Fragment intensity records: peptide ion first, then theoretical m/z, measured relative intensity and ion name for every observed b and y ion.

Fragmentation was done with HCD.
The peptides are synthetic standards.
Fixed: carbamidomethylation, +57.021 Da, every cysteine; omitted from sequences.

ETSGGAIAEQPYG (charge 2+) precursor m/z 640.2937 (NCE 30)
- peak(231.098, 2.9) b2
- peak(239.103, 22.3) y2
- peak(336.155, 100.0) y3
- peak(464.214, 3.5) y4
- peak(503.210, 12.7) b6
- peak(616.294, 10.7) b7
- peak(664.294, 2.0) y6
- peak(687.331, 8.9) b8
- peak(816.373, 7.7) b9
- peak(944.432, 12.1) b10

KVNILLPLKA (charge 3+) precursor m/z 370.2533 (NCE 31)
- peak(214.647, 32.0) y4++
- peak(218.150, 100.0) y2
- peak(228.171, 7.2) b2
- peak(331.234, 19.1) y3
- peak(342.214, 26.5) b3
- peak(428.287, 90.5) y4
- peak(455.298, 84.6) b4
- peak(541.371, 22.6) y5
- peak(568.382, 43.8) b5

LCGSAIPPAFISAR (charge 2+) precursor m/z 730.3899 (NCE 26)
- peak(175.119, 2.1) y1
- peak(274.122, 7.4) b2
- peak(331.143, 2.5) b3
- peak(333.188, 1.7) y3
- peak(418.175, 2.1) b4
- peak(429.745, 5.5) y8++
- peak(489.213, 15.9) b5
- peak(602.297, 11.4) b6
- peak(761.430, 1.7) y7
- peak(858.483, 100.0) y8
- peak(971.567, 10.2) y9
- peak(1014.508, 1.4) b10
- peak(1042.604, 4.9) y10
- peak(1129.636, 2.5) y11
- peak(1186.658, 16.7) y12

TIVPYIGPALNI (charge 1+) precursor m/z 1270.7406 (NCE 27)
- peak(215.139, 3.6) b2
- peak(246.145, 2.7) y2
- peak(314.207, 4.7) b3
- peak(359.229, 4.2) y3
- peak(411.260, 2.7) b4
- peak(527.319, 37.0) y5
- peak(574.324, 8.4) b5
- peak(584.340, 60.5) y6
- peak(687.408, 17.4) b6
- peak(697.424, 24.4) y7
- peak(744.429, 7.5) b7
- peak(841.482, 0.8) b8
- peak(860.488, 2.3) y8
- peak(912.519, 7.1) b9
- peak(957.540, 100.0) y9
- peak(1025.603, 10.0) b10
- peak(1056.609, 15.7) y10
- peak(1139.646, 4.0) b11

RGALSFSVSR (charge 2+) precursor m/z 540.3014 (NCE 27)
- peak(175.119, 100.0) y1
- peak(262.151, 9.7) y2
- peak(485.283, 14.2) b5
- peak(595.320, 8.3) y5
- peak(632.352, 20.6) b6
- peak(682.352, 18.2) y6
- peak(719.383, 38.7) b7
- peak(795.436, 15.3) y7
- peak(818.452, 62.3) b8
- peak(866.473, 8.6) y8
- peak(905.484, 69.1) b9
- peak(923.495, 81.9) y9

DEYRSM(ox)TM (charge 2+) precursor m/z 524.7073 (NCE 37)
- peak(150.058, 100.0) y1
- peak(245.077, 70.7) b2
- peak(251.106, 53.8) y2
- peak(282.624, 2.4) b4++
- peak(326.140, 3.5) b5++
- peak(399.658, 3.1) b6++
- peak(408.140, 2.8) b3
- peak(485.173, 1.8) y4
- peak(564.241, 43.9) b4
- peak(641.275, 26.1) y5
- peak(651.273, 54.2) b5
- peak(798.309, 48.4) b6
- peak(804.338, 74.8) y6
- peak(899.356, 16.6) b7

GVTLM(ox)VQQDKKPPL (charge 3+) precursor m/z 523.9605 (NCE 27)
- peak(157.097, 22.4) b2
- peak(229.155, 4.6) y2
- peak(258.145, 10.0) b3
- peak(291.702, 0.6) y5++
- peak(326.207, 32.0) y3
- peak(349.216, 0.5) y6++
- peak(371.229, 0.8) b4
- peak(413.245, 1.6) y7++
- peak(454.302, 2.2) y4
- peak(477.274, 3.7) y8++
- peak(526.809, 15.0) y9++
- peak(582.397, 3.3) y5
- peak(600.326, 60.1) y10++
- peak(617.333, 0.3) b6
- peak(656.868, 32.4) y11++
- peak(697.424, 1.6) y6
- peak(707.392, 100.0) y12++
- peak(719.890, 0.4) b13++
- peak(825.483, 1.9) y7
- peak(953.541, 1.6) y8
- peak(1052.610, 1.3) y9

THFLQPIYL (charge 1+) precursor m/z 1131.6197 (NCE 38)
- peak(239.114, 90.5) b2
- peak(295.165, 5.3) y2
- peak(386.182, 100.0) b3
- peak(499.266, 10.8) b4
- peak(505.302, 1.3) y4
- peak(627.325, 3.8) b5